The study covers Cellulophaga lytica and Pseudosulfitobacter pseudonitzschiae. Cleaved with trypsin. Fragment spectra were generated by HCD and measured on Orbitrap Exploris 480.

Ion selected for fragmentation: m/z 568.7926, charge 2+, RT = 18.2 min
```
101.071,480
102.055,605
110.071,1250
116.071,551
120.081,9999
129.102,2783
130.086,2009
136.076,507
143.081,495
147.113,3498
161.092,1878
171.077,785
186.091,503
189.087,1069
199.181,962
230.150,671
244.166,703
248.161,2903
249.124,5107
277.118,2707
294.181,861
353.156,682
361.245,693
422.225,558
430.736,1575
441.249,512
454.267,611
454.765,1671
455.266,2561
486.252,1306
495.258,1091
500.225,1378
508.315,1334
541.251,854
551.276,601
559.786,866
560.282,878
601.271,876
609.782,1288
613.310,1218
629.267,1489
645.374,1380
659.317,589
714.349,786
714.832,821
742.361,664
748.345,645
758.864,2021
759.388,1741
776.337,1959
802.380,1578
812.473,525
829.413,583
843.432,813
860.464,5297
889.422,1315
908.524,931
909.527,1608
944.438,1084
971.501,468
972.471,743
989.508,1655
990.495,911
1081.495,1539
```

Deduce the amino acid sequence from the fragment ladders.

The neutral mass calculated from the precursor m/z 568.7926 and charge 2+ is 1135.571 Da.

The y ladder begins at 19.018 (water plus a proton) and is read from the C-terminus:
y1 147.113: +128.095 = K
y2 248.161: +101.048 = T
y3 361.245: +113.084 = L/I
y4 508.315: +147.070 = F
y5 645.374: +137.059 = H
y7 860.464: +215.090 = perhaps N + T, or Q + S (order unknown)
y8 989.508: +129.044 = E
Remainder from the last y ion to MH+: 147.07 = F

b ions read from the N-terminal end; the starting point is a proton (1.007):
b2 277.118: +276.111 = perhaps E + F (order unknown)
b? 629.267: +352.149 = an unresolved gap
b? 776.337: +147.070 = F
b? 889.422: +113.085 = L/I
Whole peptide (MH+, less water) minus the last b ion: 229.15 = perhaps K + T (order unknown)

Together the steps give FE[gap 215.090]HFLTK, with each open stretch written as its mass. L = Leu or Ile.

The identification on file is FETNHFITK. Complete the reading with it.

TN weighs 215.091, for the gap of 215.090.
The peptide's calculated mass is 1135.566 Da.

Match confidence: 99%
Assigned peaks:
| m/z | ion |
|---|---|
| 102.055 | E immonium |
| 110.071 | H immonium |
| 120.081 | F immonium |
| 129.102 | y1-18 |
| 130.086 | y1-17 |
| 147.113 | y1 |
| 230.150 | y2-18 |
| 248.161 | y2 |
| 249.124 | a2 |
| 277.118 | b2 |
| 353.156 | internal TNH |
| 361.245 | y3 |
| 422.225 | y7-17^2 |
| 430.736 | y7^2 |
| 486.252 | y8-18^2 |
| 495.258 | y8^2 |
| 500.225 | internal TNHF |
| 508.315 | y4 |
| 559.786 | p-18^2 |
| 560.282 | p-17^2 |
| 601.271 | a5 |
| 629.267 | b5 |
| 645.374 | y5 |
| 748.345 | a6 |
| 776.337 | b6 |
| 843.432 | y7-17 |
| 860.464 | y7 |
| 889.422 | b7 |
| 971.501 | y8-18 |
| 989.508 | y8 |
Likely interfering peptide: TSAQVHHDTASEFFK (3+, m/z 568.94): b2 189.087, y2 294.181, y3 441.249, y7 829.413, y8 944.438, y9 1081.495